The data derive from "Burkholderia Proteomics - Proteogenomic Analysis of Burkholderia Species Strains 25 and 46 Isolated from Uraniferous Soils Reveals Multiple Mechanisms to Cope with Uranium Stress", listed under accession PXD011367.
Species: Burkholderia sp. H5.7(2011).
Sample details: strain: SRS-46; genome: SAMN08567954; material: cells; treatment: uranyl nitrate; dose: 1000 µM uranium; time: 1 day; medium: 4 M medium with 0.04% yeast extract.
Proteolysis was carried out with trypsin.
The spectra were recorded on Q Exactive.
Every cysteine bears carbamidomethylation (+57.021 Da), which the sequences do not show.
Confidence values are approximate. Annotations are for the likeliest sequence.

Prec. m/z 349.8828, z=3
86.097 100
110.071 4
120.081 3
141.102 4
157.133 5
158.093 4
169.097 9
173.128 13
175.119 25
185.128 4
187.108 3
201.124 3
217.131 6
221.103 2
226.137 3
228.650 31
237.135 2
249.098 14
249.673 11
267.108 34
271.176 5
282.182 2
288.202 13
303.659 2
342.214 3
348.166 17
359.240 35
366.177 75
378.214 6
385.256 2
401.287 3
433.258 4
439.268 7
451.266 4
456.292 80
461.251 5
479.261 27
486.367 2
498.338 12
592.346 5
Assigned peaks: 86.097 (immonium L/I), 456.292 (y4), 366.177 (b3), 359.240 (y3), 267.108 (b2), 228.650 (y4++), 479.261 (b4), 175.119 (y1), 348.166 (b3-H2O), 249.098 (b2-H2O), 288.202 (y2), 169.097 (internal-PA), 439.268 (y4-NH3), 461.251 (b4-H2O), 271.176 (y2-NH3), 157.133 (internal-AL-CO), 592.346 (b5), 451.266 (a4), 141.102 (internal-PA-CO), 158.093 (y1-NH3), 110.071 (immonium H), 185.128 (internal-AL), 342.214 (y3-NH3), 237.135 (internal-HV), 282.182 (internal-LPA)
Top hit: EHVILPALR (firm, 99%)
Calculated monoisotopic mass: 1046.6237 Da
Mass error: +2.8 ppm
Cleavages seen: 7 of 8
Residues the ladder does not order: E1-H2